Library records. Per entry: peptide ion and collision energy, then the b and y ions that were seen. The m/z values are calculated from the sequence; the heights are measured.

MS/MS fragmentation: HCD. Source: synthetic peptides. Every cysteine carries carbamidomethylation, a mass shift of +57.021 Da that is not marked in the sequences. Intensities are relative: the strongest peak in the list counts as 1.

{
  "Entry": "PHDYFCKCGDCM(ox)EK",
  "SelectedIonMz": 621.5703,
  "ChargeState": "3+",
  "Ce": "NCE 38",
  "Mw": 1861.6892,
  "data": [[147.113, 0.235, "y1"], [235.119, 1.000, "b2"], [276.155, 0.093, "y2"], [350.146, 0.280, "b3"], [423.191, 0.060, "y3"], [513.209, 0.173, "b4"], [583.221, 0.186, "y4"], [583.231, 0.186, "b9^2"], [602.217, 0.063, "y9^2"], [660.278, 0.204, "b5"], [675.751, 0.044, "y10^2"], [698.248, 0.086, "y5"], [755.270, 0.288, "y6"], [820.308, 0.072, "b6"], [915.300, 0.231, "y7"], [1043.396, 0.064, "y8"], [1203.426, 0.046, "y9"]]
}

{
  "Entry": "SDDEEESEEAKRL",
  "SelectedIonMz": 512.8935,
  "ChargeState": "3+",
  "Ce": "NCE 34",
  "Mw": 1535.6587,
  "data": [[132.102, 0.053, "y1"], [203.066, 0.936, "b2"], [244.171, 0.064, "y4^2"], [288.203, 0.221, "y2"], [308.692, 0.026, "y5^2"], [318.093, 0.303, "b3"], [373.214, 0.039, "y6^2"], [416.298, 0.201, "y3"], [416.730, 0.427, "y7^2"], [447.136, 0.039, "b4"], [481.251, 0.327, "y8^2"], [487.335, 0.508, "y4"], [545.772, 0.500, "y9^2"], [610.294, 0.295, "y10^2"], [616.378, 0.553, "y5"], [667.807, 0.723, "y11^2"], [725.321, 0.250, "y12^2"], [745.420, 0.380, "y6"], [832.452, 1.000, "y7"], [961.495, 0.488, "y8"], [1090.537, 0.298, "y9"]]
}

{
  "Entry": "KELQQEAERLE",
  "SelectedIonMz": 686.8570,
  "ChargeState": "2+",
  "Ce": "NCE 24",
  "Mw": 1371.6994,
  "data": [[148.060, 0.043, "y1"], [258.145, 0.194, "b2"], [261.145, 0.074, "y2"], [371.229, 0.348, "b3"], [417.246, 0.290, "y3"], [499.287, 0.138, "b4"], [501.746, 0.041, "y8^2"], [546.288, 0.193, "y4"], [556.788, 0.559, "b9^2"], [558.288, 0.052, "y9^2"], [613.330, 1.000, "b10^2"], [617.325, 0.477, "y5"], [627.346, 0.125, "b5"], [746.368, 0.472, "y6"], [756.389, 0.165, "b6"], [827.426, 0.058, "b7"], [874.427, 0.571, "y7"], [956.468, 0.117, "b8"], [1002.485, 0.377, "y8"], [1115.569, 0.656, "y9"], [1244.612, 0.459, "y10"]]
}

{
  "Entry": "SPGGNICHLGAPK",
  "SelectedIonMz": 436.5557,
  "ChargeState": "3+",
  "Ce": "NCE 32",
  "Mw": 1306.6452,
  "data": [[147.113, 0.295, "y1"], [185.092, 0.291, "b2"], [242.114, 0.069, "b3"], [244.166, 1.000, "y2"], [311.687, 0.080, "y6^2"], [315.203, 0.167, "y3"], [372.224, 0.491, "y4"], [391.703, 0.135, "y7^2"], [412.179, 0.048, "b8^2"], [413.178, 0.044, "b5"], [448.245, 0.088, "y8^2"], [485.308, 0.330, "y5"], [497.232, 0.060, "b10^2"], [505.266, 0.118, "y9^2"], [533.777, 0.200, "y10^2"], [562.287, 0.818, "y11^2"], [610.814, 0.099, "y12^2"], [622.367, 0.297, "y6"], [782.398, 0.470, "y7"], [895.482, 0.076, "y8"]]
}

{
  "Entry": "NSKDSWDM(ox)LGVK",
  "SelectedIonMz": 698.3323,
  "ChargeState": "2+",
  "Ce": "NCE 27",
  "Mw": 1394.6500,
  "data": [[147.113, 0.207, "y1"], [202.082, 0.143, "b2"], [246.181, 0.053, "y2"], [303.203, 0.226, "y3"], [330.177, 0.113, "b3"], [416.287, 0.088, "y4"], [445.204, 0.281, "b4"], [490.693, 0.016, "b8^2"], [532.236, 0.134, "b5"], [563.322, 0.251, "y5"], [575.745, 0.093, "b10^2"], [597.795, 0.861, "y10^2"], [625.280, 0.026, "b11^2"], [641.311, 0.584, "y11^2"], [678.349, 0.219, "y6"], [718.315, 0.071, "b6"], [833.342, 0.202, "b7"], [864.428, 0.208, "y7"], [951.460, 0.458, "y8"], [980.378, 0.026, "b8"], [1066.487, 1.000, "y9"], [1093.462, 0.047, "b9"], [1150.483, 0.048, "b10"], [1194.582, 0.136, "y10"], [1249.552, 0.142, "b11"]]
}

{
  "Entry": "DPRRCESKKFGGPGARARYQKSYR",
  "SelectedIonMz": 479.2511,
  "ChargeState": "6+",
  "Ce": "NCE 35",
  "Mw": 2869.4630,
  "data": [[175.119, 0.100, "y1"], [213.087, 0.015, "b2"], [213.111, 0.005, "y3^2"], [334.182, 0.007, "y7^3"], [338.182, 0.015, "y2"], [386.533, 0.028, "b9^3"], [407.685, 0.005, "b6^2"], [422.719, 0.008, "y6^2"], [425.214, 0.048, "y3"], [433.574, 0.007, "y10^3"], [435.556, 0.034, "b10^3"], [452.581, 0.069, "y11^3"], [473.570, 0.033, "b12^3"], [484.932, 0.150, "y12^3"], [500.770, 0.011, "y7^2"], [503.939, 0.128, "y13^3"], [522.946, 1.000, "y14^3"], [536.288, 0.031, "y8^2"], [553.309, 0.020, "y4"], [571.969, 0.956, "y15^3"], [579.296, 0.013, "b9^2"], [614.668, 0.061, "y16^3"]]
}

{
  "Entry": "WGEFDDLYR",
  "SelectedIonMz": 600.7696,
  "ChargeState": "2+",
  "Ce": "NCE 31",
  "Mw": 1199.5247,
  "data": [[175.119, 0.216, "y1"], [244.108, 0.249, "b2"], [338.182, 0.151, "y2"], [373.151, 0.123, "b3"], [451.266, 0.306, "y3"], [566.293, 0.321, "y4"], [681.320, 0.437, "y5"], [828.389, 0.615, "y6"], [957.431, 0.398, "y7"], [1014.453, 1.000, "y8"]]
}